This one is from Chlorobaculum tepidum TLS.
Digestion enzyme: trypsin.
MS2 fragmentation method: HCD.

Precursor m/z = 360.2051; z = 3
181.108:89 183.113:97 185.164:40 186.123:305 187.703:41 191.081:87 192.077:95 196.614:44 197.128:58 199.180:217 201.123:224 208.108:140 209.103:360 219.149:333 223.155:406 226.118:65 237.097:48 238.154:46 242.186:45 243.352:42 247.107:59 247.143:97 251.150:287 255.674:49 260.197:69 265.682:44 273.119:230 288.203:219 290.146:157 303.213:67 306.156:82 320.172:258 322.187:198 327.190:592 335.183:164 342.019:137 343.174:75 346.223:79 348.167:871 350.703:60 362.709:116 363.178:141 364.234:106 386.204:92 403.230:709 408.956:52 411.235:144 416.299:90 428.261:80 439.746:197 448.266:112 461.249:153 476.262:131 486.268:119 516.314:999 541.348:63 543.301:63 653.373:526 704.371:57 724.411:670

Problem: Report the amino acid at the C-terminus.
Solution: Arginine [R].

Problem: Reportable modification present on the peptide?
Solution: No, none.

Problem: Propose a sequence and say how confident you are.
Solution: SLGPAHIIDR
Match probability: 99%

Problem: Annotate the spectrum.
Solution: 181.108 int(AH-CO), 183.113 b2-H2O, 201.123 b2, 209.103 int(AH), 223.155 int(HI-CO), 226.118 int(GPA), 251.150 int(HI), 273.119 y2-NH3, 290.146 y2, 306.156 int(PAH), 322.187 int(AHI), 327.190 y5(2+), 362.709 y6(2+), 363.178 int(GPAH), 364.234 int(HII), 386.204 y3-NH3, 403.230 y3, 411.235 y7(2+), 439.746 y8(2+), 516.314 y4, 653.373 y5, 724.411 y6

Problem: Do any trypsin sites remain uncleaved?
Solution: It has none.

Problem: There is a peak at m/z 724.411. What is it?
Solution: m/z 724.411, ion y6, the last 6 residues (AHIIDR), charge 1+.

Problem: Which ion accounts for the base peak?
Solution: mz=516.314; ion=y4; description=the last 4 residues (IIDR), charge 1+